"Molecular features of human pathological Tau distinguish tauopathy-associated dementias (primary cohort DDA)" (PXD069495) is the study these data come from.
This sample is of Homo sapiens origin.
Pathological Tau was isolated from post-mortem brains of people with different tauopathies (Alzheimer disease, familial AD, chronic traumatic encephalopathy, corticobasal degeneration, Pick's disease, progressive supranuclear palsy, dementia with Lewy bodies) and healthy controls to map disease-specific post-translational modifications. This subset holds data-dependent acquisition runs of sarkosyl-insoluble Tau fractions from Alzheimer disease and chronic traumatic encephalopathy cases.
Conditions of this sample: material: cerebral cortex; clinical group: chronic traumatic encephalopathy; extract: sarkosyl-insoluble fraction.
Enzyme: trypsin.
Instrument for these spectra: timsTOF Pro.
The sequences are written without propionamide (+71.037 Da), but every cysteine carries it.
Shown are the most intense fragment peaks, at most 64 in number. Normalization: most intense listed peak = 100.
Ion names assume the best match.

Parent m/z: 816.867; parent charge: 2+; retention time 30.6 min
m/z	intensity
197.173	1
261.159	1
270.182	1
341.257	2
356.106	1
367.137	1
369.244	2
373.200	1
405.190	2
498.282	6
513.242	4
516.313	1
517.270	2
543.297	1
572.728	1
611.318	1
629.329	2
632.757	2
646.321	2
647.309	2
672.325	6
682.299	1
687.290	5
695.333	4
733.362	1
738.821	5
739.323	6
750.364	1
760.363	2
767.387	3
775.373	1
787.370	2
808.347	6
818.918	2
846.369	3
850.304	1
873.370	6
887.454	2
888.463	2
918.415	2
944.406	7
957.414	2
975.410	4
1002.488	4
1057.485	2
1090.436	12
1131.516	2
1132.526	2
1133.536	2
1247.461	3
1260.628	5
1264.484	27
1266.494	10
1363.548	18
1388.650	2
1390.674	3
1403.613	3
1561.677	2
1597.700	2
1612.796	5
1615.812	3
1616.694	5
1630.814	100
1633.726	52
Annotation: 270.182 [b3], 341.257 [a4], 369.244 [b4], 498.282 [y4], 543.297 [b5], 632.757 [y9²⁺], 672.325 [y5], 738.821 [y11²⁺], 739.323 [y11²⁺ iso1], 787.370 [b7], 808.347 [p-NH3²⁺], 846.369 [y6], 957.414 [y7-H2O], 975.410 [y7], 1090.436 [y8], 1247.461 [y9-NH3], 1264.484 [y9], 1363.548 [y10]
First choice: GVLVCDECCSVHR
Reliability: 99%
Lower-ranked matches: n/a
Formula: C65H109N21O22S3
Monoisotopic mass: 1631.7218 Da
Explained intensity: 29%
Cleavages seen: 8 of 12
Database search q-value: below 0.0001
Taxon: Homo sapiens